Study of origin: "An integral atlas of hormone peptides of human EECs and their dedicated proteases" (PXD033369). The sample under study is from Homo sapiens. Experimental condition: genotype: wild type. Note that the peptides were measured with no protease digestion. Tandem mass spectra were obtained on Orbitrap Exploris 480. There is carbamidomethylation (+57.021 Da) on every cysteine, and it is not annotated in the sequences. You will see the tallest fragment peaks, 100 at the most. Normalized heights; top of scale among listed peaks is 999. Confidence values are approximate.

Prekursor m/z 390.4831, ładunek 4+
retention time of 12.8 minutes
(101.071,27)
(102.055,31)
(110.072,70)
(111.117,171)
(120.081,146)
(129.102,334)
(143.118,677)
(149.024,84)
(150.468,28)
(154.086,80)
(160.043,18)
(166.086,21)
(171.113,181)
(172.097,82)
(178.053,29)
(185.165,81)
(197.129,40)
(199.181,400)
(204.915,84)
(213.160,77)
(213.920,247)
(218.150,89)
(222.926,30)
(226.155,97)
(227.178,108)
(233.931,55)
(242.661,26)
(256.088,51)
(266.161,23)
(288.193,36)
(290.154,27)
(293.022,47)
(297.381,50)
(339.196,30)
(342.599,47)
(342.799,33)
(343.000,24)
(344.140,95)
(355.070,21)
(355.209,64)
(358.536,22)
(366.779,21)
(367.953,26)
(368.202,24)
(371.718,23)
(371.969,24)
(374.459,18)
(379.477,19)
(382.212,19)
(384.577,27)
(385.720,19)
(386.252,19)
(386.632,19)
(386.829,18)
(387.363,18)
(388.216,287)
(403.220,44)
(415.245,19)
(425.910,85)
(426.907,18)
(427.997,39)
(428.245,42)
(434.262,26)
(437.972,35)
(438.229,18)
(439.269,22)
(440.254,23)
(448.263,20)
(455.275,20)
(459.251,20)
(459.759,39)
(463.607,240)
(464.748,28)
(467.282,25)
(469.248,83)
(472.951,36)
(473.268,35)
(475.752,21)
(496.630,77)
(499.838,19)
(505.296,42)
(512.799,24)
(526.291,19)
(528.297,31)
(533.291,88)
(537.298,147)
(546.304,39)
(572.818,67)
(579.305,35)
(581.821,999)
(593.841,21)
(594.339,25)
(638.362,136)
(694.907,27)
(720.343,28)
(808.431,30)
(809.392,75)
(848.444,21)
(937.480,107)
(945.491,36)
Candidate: AVLLPKKTESHHKA [near certain]
Mods: none
Formula: C70H119N21O19
Mass error: +2.7 ppm
Bonds covered: 10 of 13
Measured neutral mass: 1557.903 Da
Marked peaks:
- 102.06: imm E
- 110.07: imm H
- 143.12: a_2
- 171.11: b_2
- 185.17: int VL-CO
- 199.18: int LL-CO
- 213.16: int VL
- 218.15: y_2
- 226.16: int PK
- 227.18: int LL
- 266.16: int HK
- 290.15: y_5^2
- 355.21: y_3
- 388.22: y_10^3
- 403.22: int HHK
- 425.91: y_11^3
- 463.61: y_12^3
- 469.25: y_8^2
- 496.63: y_13^3
- 533.29: y_9^2
- 572.82: y_10-H2O^2
- 579.31: y_5
- 581.82: y_10^2
- 594.34: b_11-NH3^2
- 638.36: y_11^2
- 694.91: y_12^2
- 809.39: y_7
- 937.48: y_8